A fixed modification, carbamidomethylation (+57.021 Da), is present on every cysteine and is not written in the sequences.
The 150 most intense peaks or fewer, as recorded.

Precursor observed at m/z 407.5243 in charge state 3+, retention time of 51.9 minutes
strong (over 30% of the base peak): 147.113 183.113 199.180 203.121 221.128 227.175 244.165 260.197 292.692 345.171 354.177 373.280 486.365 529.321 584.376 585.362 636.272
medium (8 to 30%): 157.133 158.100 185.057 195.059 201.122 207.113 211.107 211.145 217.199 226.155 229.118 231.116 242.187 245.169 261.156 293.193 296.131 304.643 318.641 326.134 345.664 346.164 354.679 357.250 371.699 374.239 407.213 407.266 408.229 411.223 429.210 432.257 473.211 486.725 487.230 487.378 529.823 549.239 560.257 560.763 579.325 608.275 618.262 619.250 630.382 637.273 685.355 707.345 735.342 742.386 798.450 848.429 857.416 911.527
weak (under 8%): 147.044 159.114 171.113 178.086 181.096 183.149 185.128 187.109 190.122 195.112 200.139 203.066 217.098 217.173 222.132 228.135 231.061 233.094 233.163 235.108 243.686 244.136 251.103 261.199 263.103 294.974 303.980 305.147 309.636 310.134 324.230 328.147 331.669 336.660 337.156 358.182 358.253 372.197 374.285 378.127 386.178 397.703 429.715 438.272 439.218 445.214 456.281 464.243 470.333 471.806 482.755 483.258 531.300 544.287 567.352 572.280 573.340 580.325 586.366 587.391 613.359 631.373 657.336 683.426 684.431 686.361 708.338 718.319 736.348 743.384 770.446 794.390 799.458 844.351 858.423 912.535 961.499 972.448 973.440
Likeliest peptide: TFDDYFREK (0.99)
Calculated monoisotopic mass: 1219.5510 Da
Precursor mass error: +0.1 ppm
Intensity explained: 16%
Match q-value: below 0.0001
Neutral mass: 1219.551 Da
Order taken from the database: none
Annotation: y1 at 147.113; a2 at 221.128; a2 M+1 at 222.132; b2-H2O at 231.116; y5++ at 371.699; y5++ M+1 at 372.197; y6++ at 429.210; y6++ M+1 at 429.715; y3 at 432.257; b7++ at 473.211; y7++ at 486.725; y7++ M+1 at 487.230; y8++ at 560.257; y8++ M+1 at 560.763; y4 at 579.325; y4 M+1 at 580.325; y5 at 742.386; y5 M+1 at 743.384; y6 at 857.416; y6 M+1 at 858.423; y7 at 972.448
Probable co-eluting peptide: YDRNSVLLIK (3+, m/z 407.57): y2 at 260.197; y3 at 373.280; y4 at 486.365; b4 at 549.239; b5 at 636.272; b6 at 735.342; b7 at 848.429

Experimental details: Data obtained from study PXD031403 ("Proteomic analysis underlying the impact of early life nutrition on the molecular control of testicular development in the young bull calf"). The sample material stems from Bos taurus. Recorded for this sample: material: testes parenchyma. The protease used was trypsin. MS2 spectra: HCD, acquired on Q Exactive.